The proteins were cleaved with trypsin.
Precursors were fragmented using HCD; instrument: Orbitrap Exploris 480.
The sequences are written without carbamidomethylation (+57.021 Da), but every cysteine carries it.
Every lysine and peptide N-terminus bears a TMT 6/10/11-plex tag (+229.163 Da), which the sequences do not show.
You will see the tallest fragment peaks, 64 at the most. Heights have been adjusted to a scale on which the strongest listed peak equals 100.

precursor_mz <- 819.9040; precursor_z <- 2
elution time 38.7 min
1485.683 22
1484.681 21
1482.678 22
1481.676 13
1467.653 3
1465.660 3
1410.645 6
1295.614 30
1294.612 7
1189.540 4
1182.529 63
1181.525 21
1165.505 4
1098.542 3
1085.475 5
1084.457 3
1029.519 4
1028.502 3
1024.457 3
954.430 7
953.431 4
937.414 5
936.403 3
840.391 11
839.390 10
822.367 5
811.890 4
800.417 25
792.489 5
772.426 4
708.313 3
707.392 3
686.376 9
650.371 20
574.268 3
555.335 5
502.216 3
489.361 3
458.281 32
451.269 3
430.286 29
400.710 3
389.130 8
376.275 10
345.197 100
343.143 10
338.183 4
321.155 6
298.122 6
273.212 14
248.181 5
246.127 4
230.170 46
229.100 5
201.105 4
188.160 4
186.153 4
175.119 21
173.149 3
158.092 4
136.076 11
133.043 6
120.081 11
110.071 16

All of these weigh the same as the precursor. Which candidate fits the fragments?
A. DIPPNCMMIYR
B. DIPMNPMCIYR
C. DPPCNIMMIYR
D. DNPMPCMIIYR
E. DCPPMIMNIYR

DIPMNPMCIYR, option B. Tally of matched b and y ions: 9 for A, 13 for B, 5 for C, 5 for D and 5 for E.

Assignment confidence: almost certain, 99%
Marked peaks:
175.119  y1+
338.183  y2+
451.269  y3+
839.390  y6+
953.431  y7+
1181.525  y9+
1294.612  y10+
345.197  b1+
458.281  b2+
555.335  b3+
686.376  b4+
800.417  b5+
1028.502  b7+
158.092  y1-NH3+
321.155  y2-NH3+
822.367  y6-NH3+
936.403  y7-NH3+
430.286  a2+
772.426  a5+
201.105  int. PM-CO
229.100  int. PM
343.143  int. PMN
389.130  int. PMC
502.216  int. PMCI
133.043  C(cam) immonium
136.076  Y immonium
230.170  tag ion